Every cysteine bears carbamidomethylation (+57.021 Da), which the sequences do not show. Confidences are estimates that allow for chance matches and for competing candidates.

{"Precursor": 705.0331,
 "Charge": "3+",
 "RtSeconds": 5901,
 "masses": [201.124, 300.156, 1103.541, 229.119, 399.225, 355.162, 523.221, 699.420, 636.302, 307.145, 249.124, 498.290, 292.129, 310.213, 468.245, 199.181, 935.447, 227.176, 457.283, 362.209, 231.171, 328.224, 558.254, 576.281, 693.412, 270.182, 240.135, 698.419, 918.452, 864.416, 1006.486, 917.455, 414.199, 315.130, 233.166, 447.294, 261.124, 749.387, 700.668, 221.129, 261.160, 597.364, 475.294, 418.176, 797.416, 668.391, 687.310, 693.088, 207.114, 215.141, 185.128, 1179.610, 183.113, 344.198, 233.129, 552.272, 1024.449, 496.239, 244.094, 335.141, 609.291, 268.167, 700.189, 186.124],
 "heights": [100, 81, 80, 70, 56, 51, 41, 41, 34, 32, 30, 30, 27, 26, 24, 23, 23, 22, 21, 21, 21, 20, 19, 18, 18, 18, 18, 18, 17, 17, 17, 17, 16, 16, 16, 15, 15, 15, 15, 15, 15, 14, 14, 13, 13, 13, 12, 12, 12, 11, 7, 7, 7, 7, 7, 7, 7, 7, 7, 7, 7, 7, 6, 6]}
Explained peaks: 185.128 [int(IA)] | 199.181 [int(IL-CO)] | 201.124 [a2] | 227.176 [int(IL)] | 229.119 [b2] | 240.135 [int(PAA)] | 244.094 [int(EN)] | 268.167 [int(VPA)] | 270.182 [int(AVV)] | 300.156 [b3] | 307.145 [y2] | 315.130 [int(AEN)] | 355.162 [int(PAAD)] | 399.225 [b4] | 414.199 [int(VAEN)] | 418.176 [y3-H2O] | 468.245 [int(PAADI)] | 498.290 [b5] | 523.221 [y4] | 552.272 [y10^2] | 597.364 [b6] | 636.302 [y5] | 668.391 [b7] | 749.387 [y6] | 864.416 [y7] | 917.455 [y8-H2O] | 918.452 [y8-H2O+i] | 935.447 [y8] | 1006.486 [y9] | 1103.541 [y10]
Proposed sequence: DIAVVVAENVPAADILSECK
Probability correct: 99%
Calculated mass: 2112.0773 Da
Precursor error: +0.1 ppm
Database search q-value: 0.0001
Measured neutral mass: 2112.077 Da

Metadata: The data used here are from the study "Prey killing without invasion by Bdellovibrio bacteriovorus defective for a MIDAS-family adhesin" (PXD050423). Experimental condition: organism: Escherichia coli prey with Bdellovibrio bacteriovorus predator; strain: B. bacteriovorus HD100 Δbd0875 on E. coli S17-1; material: empty bdelloplasts enriched by Percoll gradient; genotype: predator deletion of bd0875 (MIDAS adhesin). Proteins were proteolysed with trypsin. These are HCD spectra acquired on Q Exactive.